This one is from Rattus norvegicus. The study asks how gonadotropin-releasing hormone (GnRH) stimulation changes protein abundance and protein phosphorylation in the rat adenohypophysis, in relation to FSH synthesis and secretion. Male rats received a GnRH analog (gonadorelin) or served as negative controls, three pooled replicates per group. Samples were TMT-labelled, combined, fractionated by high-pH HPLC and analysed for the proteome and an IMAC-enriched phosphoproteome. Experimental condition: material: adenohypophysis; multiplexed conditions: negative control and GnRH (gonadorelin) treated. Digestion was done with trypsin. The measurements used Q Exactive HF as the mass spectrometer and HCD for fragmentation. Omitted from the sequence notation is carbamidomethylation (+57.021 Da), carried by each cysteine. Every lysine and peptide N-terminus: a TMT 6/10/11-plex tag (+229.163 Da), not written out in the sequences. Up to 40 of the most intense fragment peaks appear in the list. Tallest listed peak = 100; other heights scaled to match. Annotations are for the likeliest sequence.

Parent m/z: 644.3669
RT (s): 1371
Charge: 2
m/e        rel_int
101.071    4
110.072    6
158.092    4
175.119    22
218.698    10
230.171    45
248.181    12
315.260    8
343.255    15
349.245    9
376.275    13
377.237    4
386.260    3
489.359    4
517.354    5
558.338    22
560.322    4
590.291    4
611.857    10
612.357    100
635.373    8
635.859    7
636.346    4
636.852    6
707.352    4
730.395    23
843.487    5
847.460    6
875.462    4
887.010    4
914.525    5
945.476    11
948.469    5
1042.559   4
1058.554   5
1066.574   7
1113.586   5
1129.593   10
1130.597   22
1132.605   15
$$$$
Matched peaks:
- imm(Q), 101.07
- y1-NH3, 158.09
- y1, 175.12
- tag ion, 230.17
- a1, 315.26
- b1, 343.26
- b3, 558.34
- precursor-NH3++, 635.86
- b5, 730.40
- b6, 843.49
- b7, 914.53
- y9, 945.48
- b8, 1042.56
Peptide: LSQGDIAQAR, probability 0.99
Modified residues: only the fixed ones
Molecular formula: C51[13C]4H95N16[15N]O18
Theoretical neutral mass: 1286.7146 Da
Order taken from the database: S2-Q3, G4-D5